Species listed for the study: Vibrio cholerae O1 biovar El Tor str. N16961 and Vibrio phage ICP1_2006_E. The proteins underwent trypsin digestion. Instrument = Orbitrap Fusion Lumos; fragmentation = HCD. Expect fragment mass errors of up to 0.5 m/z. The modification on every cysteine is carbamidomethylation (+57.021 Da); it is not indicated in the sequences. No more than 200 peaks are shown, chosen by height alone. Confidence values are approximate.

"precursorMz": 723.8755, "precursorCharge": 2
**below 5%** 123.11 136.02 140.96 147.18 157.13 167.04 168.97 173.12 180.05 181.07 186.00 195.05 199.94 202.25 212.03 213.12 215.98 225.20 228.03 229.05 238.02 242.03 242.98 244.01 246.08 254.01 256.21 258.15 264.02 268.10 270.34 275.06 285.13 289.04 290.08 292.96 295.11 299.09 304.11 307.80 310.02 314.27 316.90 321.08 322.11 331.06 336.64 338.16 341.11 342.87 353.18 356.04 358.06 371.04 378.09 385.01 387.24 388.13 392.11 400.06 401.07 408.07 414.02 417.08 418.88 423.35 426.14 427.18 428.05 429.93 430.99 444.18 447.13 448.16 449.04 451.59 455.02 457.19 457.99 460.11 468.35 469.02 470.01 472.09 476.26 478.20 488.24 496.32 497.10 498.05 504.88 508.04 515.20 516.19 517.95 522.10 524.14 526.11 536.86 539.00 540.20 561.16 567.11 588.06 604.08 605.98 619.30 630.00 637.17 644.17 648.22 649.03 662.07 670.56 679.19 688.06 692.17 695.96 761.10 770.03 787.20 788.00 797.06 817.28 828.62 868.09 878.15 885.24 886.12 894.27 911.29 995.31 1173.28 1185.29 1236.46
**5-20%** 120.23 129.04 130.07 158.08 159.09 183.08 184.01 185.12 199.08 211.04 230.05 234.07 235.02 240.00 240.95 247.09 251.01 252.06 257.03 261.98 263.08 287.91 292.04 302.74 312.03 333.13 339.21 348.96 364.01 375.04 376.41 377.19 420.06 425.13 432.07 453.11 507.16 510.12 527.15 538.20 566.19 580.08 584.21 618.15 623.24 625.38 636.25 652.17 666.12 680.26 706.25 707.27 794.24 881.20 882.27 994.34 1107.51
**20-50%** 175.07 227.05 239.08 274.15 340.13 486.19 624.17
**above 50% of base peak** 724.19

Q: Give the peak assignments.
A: 129.04 [y1-H2O]; 183.08 [a2]; 211.04 [b2]; 234.07 [y2]; 312.03 [a3]; 322.11 [b3-H2O]; 331.06 [y3-H2O]; 340.13 [b3]; 420.06 [y4]; 453.11 [b4]; 507.16 [y5]; 508.04 [y5 M+1]; 566.19 [b5]; 618.15 [y6-H2O]; 636.25 [y6]; 637.17 [y6 M+1]; 707.27 [y7]; 794.24 [y8]; 881.20 [y9]; 882.27 [y9 M+1]; 994.34 [y10]; 995.31 [y10 M+1]; 1107.51 [y11]; 1236.46 [y12]

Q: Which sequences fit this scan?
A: LPEILSSAESADSK
Match confidence: 99%

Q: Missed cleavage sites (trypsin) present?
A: None were missed.

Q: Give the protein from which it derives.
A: Cyclic GMP-AMP synthase (dncV, Q9KVG7, Vibrio cholerae), residues 373 to 386.

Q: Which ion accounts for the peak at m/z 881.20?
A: m/z 881.20 is identified as y9, representing the last 9 residues (SSAESADSK), charge 1+.

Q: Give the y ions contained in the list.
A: y2, y4, y5, y6, y7, y8, y9, y10, y11 and y12.